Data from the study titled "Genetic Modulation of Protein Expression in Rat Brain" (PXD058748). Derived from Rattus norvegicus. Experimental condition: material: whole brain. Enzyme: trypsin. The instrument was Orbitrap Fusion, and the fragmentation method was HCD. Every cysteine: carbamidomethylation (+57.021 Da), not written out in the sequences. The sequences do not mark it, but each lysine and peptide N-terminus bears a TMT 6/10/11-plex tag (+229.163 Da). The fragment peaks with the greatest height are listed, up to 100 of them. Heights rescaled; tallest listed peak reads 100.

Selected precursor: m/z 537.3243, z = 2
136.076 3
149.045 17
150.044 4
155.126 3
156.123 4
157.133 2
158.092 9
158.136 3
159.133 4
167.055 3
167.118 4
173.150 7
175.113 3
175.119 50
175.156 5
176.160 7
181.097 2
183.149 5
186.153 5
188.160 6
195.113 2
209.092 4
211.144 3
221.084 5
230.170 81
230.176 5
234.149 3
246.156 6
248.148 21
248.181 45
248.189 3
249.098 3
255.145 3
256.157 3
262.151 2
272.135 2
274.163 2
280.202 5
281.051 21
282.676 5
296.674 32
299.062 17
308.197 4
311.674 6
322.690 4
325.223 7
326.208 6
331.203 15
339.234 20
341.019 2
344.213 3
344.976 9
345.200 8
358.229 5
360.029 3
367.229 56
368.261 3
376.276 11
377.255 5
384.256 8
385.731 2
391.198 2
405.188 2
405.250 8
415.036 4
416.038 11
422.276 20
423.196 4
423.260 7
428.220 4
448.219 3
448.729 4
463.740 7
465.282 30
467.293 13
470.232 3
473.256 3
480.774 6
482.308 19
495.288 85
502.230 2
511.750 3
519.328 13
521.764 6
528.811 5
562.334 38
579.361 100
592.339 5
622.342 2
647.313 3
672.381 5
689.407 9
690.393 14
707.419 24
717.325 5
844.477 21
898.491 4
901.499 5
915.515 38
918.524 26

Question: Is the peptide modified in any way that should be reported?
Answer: No, nothing to report.

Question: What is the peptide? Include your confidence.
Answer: HQPPPIR [95%]

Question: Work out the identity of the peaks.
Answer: 158.09 (y1-NH3), 167.12 (int(PP-CO)), 175.12 (y1), 183.15 (int(PI-CO)), 195.11 (int(PP)), 211.14 (int(PI)), 230.17 (intact tag), 308.20 (int(PPI)), 339.23 (a1), 345.20 (b4²⁺), 367.23 (b1), 405.25 (int(PPPI)), 465.28 (y4-NH3), 467.29 (a2), 482.31 (y4), 495.29 (b2), 528.81 (prec-NH3²⁺), 562.33 (y5-NH3), 579.36 (y5), 592.34 (b3), 690.39 (y6-NH3), 707.42 (y6)

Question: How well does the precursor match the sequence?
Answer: Compared with the calculated m/z (537.3245), the error amounts to -0.4 ppm.

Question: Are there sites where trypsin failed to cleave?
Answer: None.

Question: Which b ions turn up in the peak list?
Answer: b1, b2, b3 and b4.